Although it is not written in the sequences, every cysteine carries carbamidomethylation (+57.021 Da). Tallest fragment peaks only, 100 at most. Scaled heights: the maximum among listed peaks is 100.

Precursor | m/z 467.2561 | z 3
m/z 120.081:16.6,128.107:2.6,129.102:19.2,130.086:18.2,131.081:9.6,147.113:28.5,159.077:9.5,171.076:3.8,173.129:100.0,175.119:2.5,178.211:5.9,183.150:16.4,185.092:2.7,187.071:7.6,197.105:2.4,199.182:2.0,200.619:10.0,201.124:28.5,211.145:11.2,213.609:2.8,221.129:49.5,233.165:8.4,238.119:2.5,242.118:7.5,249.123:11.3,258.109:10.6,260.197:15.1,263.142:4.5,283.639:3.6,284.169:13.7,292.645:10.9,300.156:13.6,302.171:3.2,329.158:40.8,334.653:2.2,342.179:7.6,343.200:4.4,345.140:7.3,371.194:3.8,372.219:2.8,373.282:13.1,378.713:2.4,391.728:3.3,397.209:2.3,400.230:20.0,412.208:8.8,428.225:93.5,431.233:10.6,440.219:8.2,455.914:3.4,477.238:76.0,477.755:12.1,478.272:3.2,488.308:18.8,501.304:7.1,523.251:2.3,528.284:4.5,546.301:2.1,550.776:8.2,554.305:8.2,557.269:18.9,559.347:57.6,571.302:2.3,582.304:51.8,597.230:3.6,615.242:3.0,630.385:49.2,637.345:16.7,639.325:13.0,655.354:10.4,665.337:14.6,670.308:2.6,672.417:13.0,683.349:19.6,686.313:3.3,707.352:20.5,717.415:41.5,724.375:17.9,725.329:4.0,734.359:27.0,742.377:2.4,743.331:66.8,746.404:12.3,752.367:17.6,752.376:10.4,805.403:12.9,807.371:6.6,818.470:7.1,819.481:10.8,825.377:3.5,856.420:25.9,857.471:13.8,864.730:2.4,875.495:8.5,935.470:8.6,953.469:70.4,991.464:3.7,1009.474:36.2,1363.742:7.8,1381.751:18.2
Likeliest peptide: GRDVPGTSAADLLK - 0.99
Modified residues: none
Monoisotopic mass: 1398.7467 Da
Mass error: -0.2 ppm
Order not shown by the fragments: G1-D3
Fragment annotation: 428.23 is b(4)+; 559.35 is y(5)+; 582.30 is b(6)+; 630.39 is y(6)+; 717.42 is y(7)+; 329.16 is b(3)+; 1009.47 is b(11)-H2O+; 147.11 is y(1)+; 400.23 is a(4)+; 683.35 is b(7)+; 129.10 is y(1)-H2O+; 488.31 is y(4)+; 130.09 is y(1)-NH3+; 752.37 is b(8)-H2O+; 260.20 is y(2)+; 665.34 is b(7)-H2O+; 857.47 is y(9)-H2O+; 300.16 is int. ADL; 373.28 is y(3)+; 258.11 is int. AAD; 655.35 is a(7)+; 412.21 is b(9)-H2O++; 875.50 is y(9)+; 554.31 is a(6)+; 342.18 is b(7)++; 345.14 is int. SAAD; 818.47 is y(8)+; 263.14 is b(5)++; 371.19 is int. AADL; 197.11 is b(2)-NH3+

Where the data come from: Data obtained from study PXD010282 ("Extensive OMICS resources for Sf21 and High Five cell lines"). Species listed for the study: Spodoptera frugiperda and Trichoplusia ni. Experimental condition: strain: High Five; material: cells; extract: tryptic peptides, high pH reversed-phase prefractionated; method: MaxQuant Andromeda peak list, HCD FTMS. The peptides come from proteins digested with trypsin. Where isotope peaks gave a fragment's charge, it was converted to its singly charged m/z.